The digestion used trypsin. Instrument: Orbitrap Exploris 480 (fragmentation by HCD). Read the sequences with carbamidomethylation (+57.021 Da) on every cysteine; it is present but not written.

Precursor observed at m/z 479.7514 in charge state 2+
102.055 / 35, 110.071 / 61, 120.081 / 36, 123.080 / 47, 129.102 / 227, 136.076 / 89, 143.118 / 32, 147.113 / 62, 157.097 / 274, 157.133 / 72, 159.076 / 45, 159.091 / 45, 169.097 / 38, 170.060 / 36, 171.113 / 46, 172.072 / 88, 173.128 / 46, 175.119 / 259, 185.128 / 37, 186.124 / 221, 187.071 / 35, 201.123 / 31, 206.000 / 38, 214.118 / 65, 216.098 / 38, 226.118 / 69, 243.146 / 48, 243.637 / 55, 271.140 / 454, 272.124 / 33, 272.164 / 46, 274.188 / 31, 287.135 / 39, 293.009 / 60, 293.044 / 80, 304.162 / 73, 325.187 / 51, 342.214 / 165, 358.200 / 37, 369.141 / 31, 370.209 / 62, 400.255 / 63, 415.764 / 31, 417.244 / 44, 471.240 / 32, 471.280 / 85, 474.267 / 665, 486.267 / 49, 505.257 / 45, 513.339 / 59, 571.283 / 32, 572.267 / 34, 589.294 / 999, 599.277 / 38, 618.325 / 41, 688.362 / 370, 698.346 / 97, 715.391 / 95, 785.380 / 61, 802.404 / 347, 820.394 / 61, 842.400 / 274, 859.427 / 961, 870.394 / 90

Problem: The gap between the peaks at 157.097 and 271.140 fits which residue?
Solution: Here the gap is 114.043, a match for asparagine (N) with its residue mass of 114.043.

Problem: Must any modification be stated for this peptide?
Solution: The answer is no.

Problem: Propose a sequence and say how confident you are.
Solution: VGNVDGLER
Estimated probability: 0.99

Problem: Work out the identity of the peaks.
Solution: {"102.055": "Imm-E", "129.102": "a2", "143.118": "GL-CO internal", "157.097": "b2", "171.113": "GL internal", "172.072": "GN internal", "175.119": "y1", "186.124": "NV-CO internal", "214.118": "NV internal", "243.146": "a3", "271.140": "b3", "272.124": "VDG internal", "287.135": "y2-NH3", "304.162": "y2", "342.214": "a4", "370.209": "b4", "417.244": "y3", "471.240": "p-NH3 2+", "474.267": "y4", "571.283": "y5-H2O", "572.267": "y5-NH3", "589.294": "y5", "688.362": "y6", "785.380": "y7-NH3", "802.404": "y7", "842.400": "y8-NH3", "859.427": "y8"}